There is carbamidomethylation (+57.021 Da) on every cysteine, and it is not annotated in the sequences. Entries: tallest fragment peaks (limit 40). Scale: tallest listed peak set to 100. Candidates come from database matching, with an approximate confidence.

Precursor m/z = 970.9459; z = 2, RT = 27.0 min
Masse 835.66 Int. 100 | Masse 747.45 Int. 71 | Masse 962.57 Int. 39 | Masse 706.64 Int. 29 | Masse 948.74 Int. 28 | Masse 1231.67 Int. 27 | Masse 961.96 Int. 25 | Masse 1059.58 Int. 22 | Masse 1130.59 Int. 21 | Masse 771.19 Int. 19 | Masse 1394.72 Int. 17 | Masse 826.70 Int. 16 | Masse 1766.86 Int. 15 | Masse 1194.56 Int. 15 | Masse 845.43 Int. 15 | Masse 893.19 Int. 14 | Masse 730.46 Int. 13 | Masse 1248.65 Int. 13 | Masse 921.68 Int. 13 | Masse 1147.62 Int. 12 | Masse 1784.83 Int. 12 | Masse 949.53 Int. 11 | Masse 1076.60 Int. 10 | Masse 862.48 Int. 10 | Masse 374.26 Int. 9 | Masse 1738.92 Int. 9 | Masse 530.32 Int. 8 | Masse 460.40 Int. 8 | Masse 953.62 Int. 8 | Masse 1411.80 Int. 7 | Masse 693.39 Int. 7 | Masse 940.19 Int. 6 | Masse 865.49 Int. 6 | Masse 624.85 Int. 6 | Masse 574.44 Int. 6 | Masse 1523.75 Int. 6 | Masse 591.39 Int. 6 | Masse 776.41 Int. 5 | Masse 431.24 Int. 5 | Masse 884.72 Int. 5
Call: VN(deam)GEEYTATLDASERER
Certainty: 80%
Other candidates: none close
Annotation:
Masse 835.66 Int. 100 (y_14²⁺) | Masse 747.45 Int. 71 (y_6) | Masse 962.57 Int. 39 (unknown) | Masse 706.64 Int. 29 (y_12²⁺) | Masse 948.74 Int. 28 (unknown) | Masse 1231.67 Int. 27 (y_11-NH3) | Masse 961.96 Int. 25 (parent-H2O²⁺) | Masse 1059.58 Int. 22 (y_9-NH3) | Masse 1130.59 Int. 21 (y_10-NH3) | Masse 771.19 Int. 19 (y_13²⁺) | Masse 1394.72 Int. 17 (y_12-NH3) | Masse 826.70 Int. 16 (unknown) | Masse 1766.86 Int. 15 (b_16) | Masse 1194.56 Int. 15 (b_11) | Masse 845.43 Int. 15 (y_7-NH3) | Masse 893.19 Int. 14 (unknown) | Masse 730.46 Int. 13 (y_6-NH3) | Masse 1248.65 Int. 13 (y_11) | Masse 921.68 Int. 13 (y_16²⁺) | Masse 1147.62 Int. 12 (y_10) | Masse 1784.83 Int. 12 (unknown) | Masse 949.53 Int. 11 (unknown) | Masse 1076.60 Int. 10 (y_9) | Masse 862.48 Int. 10 (y_7) | Masse 374.26 Int. 9 (unknown) | Masse 1738.92 Int. 9 (a_16) | Masse 530.32 Int. 8 (b_5) | Masse 460.40 Int. 8 (y_3) | Masse 953.62 Int. 8 (unknown) | Masse 1411.80 Int. 7 (y_12) | Masse 693.39 Int. 7 (b_6) | Masse 940.19 Int. 6 (unknown) | Masse 865.49 Int. 6 (b_8) | Masse 624.85 Int. 6 (y_11²⁺) | Masse 574.44 Int. 6 (y_10²⁺) | Masse 1523.75 Int. 6 (y_13-NH3) | Masse 591.39 Int. 6 (unknown) | Masse 776.41 Int. 5 (b_7-H2O) | Masse 431.24 Int. 5 (unknown) | Masse 884.72 Int. 5 (unknown)

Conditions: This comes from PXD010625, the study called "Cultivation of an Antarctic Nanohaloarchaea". The sample: run type: fraction series; organism: Candidatus Nanohaloarchaeum antarcticus with Halorubrum lacusprofundi (enrichment co-culture); material: cells (whole cell protein extract); extract: SDS-PAGE gel slice, in-gel trypsin digest; fraction: gel slice 95-175 kDa. Proteins were proteolysed with trypsin. Measurements were performed with Orbitrap Fusion Lumos as the instrument. Fragment m/z values are accurate only to about 0.5.